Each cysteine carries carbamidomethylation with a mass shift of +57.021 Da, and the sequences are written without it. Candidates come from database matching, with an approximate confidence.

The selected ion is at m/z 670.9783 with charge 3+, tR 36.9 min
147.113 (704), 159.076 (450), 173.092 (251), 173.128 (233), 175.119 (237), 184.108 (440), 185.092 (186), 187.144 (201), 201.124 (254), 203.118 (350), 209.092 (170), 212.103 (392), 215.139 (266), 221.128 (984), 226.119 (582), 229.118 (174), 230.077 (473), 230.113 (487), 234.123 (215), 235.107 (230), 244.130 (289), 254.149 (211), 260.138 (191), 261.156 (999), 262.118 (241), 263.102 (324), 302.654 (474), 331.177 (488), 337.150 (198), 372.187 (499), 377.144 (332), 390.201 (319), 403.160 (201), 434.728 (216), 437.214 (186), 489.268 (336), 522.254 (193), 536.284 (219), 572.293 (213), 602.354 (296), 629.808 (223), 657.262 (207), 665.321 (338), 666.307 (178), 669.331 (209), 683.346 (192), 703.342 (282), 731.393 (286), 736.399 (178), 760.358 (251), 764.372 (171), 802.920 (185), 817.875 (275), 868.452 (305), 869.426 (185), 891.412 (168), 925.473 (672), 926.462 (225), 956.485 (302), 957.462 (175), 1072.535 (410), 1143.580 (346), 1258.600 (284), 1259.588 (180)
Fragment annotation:
  147.113 y1 +K
  261.156 y2 +N
  390.201 y3 +E
  489.268 y4 +V
  602.354 y5 +L
  731.393 y6 +E
  868.452 y7 +H
  434.728 y7++
  925.473 y8 +G
  1072.535 y9 +F
  1143.580 y10 +A
  572.293 y10++
  1258.600 y11 +D
  629.808 y11++
  703.342 y12++ +F
  760.358 y13++ +N
  817.875 y14++ +D
  891.412 y15++ +F
  230.113 b3 +AGT
  244.130 y2-NH3
  372.187 y3-H2O
  212.103 b3-H2O
  159.076 internal GT
  201.124 internal VE-CO
  229.118 internal VE
  230.077 internal DN
  234.123 internal NF-CO
  235.107 internal FD-CO
  262.118 internal NF
  263.102 internal FD
  377.144 internal FDN
  437.214 internal GHEL
Call: AGTFDNFDAFGHELVENK [99%]
Modifications: none
Intensity explained: 56%
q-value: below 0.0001
Source protein: Spectrin alpha actinin (EmuJ_000151600, A0A087VZH0)
Residues: 1354-1371

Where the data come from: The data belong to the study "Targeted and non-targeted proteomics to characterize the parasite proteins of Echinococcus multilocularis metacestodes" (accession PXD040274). Material from Echinococcus multilocularis was analysed. Recorded for this sample: material: metacestode vesicle tissue; method: nanoLC C18, Q Exactive, data-dependent label-free. Digestion was done with trypsin. Fragmentation was done with HCD.